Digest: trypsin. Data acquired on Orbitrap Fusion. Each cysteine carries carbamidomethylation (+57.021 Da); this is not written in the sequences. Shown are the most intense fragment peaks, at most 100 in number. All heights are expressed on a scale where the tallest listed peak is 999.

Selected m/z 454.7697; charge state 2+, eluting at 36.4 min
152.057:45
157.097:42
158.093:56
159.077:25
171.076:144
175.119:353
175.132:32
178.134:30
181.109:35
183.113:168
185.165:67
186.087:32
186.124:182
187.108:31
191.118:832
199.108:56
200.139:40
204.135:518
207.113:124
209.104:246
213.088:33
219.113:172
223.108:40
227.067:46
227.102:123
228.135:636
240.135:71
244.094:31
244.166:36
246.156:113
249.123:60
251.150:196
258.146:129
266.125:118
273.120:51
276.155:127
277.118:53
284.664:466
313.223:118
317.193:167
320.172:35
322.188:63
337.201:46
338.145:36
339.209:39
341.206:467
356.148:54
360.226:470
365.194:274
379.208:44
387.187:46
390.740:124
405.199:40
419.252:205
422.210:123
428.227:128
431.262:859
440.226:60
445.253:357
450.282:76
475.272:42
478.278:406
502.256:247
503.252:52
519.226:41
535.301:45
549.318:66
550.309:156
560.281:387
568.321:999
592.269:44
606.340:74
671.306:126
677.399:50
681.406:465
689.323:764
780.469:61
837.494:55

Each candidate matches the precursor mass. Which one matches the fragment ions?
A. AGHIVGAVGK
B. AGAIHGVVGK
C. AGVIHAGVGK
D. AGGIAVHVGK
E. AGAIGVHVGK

C = AGVIHAGVGK. The b and y ions that match come to 11 for A, 6 for B, 15 for C, 7 for D and 6 for E.

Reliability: 0.99
Labelled peaks: int. GV (157.097), int. HA-CO (181.109), y2-H2O (186.124), y2-NH3 (187.108), a3 (200.139), y2 (204.135), int. HA (209.104), b3 (228.135), int. IH (251.150), int. HAG (266.125), y6++ (284.664), int. IHA (322.188), y7++ (341.206), y4 (360.226), int. HAGV (365.194), int. IHAG (379.208), y8++ (390.740), y9++ (419.252), y5 (431.262), a5 (450.282), b5 (478.278), b6 (549.318), y6 (568.321), b7 (606.340), y7 (681.406), y8 (780.469), y9 (837.494)